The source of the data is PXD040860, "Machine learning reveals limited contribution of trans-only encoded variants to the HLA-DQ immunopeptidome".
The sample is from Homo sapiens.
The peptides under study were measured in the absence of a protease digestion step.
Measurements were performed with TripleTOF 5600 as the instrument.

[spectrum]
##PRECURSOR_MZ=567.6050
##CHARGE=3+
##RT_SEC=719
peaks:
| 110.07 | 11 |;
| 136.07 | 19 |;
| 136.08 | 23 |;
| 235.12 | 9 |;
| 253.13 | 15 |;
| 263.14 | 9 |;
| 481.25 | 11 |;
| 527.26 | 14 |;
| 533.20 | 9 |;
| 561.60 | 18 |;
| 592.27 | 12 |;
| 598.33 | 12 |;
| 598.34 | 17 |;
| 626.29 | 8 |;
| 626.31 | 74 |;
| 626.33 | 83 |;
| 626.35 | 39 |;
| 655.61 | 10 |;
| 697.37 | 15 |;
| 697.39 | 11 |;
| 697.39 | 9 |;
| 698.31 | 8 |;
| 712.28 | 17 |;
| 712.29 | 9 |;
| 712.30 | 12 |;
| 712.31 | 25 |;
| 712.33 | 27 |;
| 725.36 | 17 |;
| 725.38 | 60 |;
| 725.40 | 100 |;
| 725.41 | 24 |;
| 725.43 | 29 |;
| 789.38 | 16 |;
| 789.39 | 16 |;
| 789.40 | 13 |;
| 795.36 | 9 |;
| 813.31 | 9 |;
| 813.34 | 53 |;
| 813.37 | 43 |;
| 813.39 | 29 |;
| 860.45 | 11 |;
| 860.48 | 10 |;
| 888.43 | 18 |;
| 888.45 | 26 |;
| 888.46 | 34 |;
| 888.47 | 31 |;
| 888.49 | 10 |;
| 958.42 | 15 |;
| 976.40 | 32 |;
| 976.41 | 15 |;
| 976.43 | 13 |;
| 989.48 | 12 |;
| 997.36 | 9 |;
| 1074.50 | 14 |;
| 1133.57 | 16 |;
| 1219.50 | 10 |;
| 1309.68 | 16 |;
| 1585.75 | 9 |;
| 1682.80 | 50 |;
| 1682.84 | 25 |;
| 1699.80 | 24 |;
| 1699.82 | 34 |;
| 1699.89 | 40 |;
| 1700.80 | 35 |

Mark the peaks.
y2 at 253.13 | y4 at 481.25 | y6 at 712.30 | y7 at 813.34 | y8 at 976.41 | b6 at 626.33 | b7 at 725.40 | b8 at 888.46 | b9 at 989.48 | b14 at 1585.75 | y2-H2O at 235.12 | y5-NH3 at 592.27 | y7-H2O at 795.36 | y8-H2O at 958.42 | b10-H2O at 1074.50 | a6 at 598.33 | a7 at 697.39 | a8 at 860.45 | precursor-H2O^3 at 561.60 | precursor at 1700.80 | internal PRSGE at 527.26 | imm(H) at 110.07 | imm(Y) at 136.08

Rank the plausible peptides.
VPRSGEVYTCQVEHP (0.99)

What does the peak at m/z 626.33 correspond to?
The annotation at m/z 626.33 is b6, which stands for the first 6 residues (VPRSGE), charge 1+.

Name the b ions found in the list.
b6, b7, b8, b9 and b14.